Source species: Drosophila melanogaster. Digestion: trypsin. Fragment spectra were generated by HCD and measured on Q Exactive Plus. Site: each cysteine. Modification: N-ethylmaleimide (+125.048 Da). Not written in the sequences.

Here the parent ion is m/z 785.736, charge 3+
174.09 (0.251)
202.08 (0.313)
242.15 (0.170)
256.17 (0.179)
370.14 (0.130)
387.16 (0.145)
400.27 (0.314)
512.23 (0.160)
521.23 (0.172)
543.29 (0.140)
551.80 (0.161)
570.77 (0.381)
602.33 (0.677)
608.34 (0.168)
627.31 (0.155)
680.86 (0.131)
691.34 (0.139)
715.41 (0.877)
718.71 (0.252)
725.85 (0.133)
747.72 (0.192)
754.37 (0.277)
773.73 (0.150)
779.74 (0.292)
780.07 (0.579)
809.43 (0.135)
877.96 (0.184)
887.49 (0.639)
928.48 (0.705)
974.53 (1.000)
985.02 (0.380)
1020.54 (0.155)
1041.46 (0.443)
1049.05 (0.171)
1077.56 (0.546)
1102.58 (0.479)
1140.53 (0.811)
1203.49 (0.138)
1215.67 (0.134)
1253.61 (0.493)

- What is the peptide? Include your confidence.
  NSGGAITHSSEVLQSTAISDRPK
Match confidence: 0.99

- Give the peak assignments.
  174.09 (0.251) a2+
202.08 (0.313) b2+
242.15 (0.170) int LQ
256.17 (0.179) unassigned
370.14 (0.130) b5-NH3+
387.16 (0.145) b5+
400.27 (0.314) y3+
512.23 (0.160) b11-H2O++
521.23 (0.172) b11++
543.29 (0.140) y10-NH3++
551.80 (0.161) y10++
570.77 (0.381) b12++
602.33 (0.677) y5+
608.34 (0.168) y11++
627.31 (0.155) b13++
680.86 (0.131) unassigned
691.34 (0.139) b14++
715.41 (0.877) y6+
718.71 (0.252) y21+++
725.85 (0.133) b15-H2O++
747.72 (0.192) y22+++
754.37 (0.277) unassigned
773.73 (0.150) unassigned
779.74 (0.292) prec-H2O+++
780.07 (0.579) prec-NH3+++
809.43 (0.135) y15++
877.96 (0.184) y16++
887.49 (0.639) y8+
928.48 (0.705) y17++
974.53 (1.000) y9+
985.02 (0.380) y18++
1020.54 (0.155) y19++
1041.46 (0.443) b11+
1049.05 (0.171) y20++
1077.56 (0.546) y21++
1102.58 (0.479) y10+
1140.53 (0.811) b12+
1203.49 (0.138) unassigned
1215.67 (0.134) y11+
1253.61 (0.493) b13+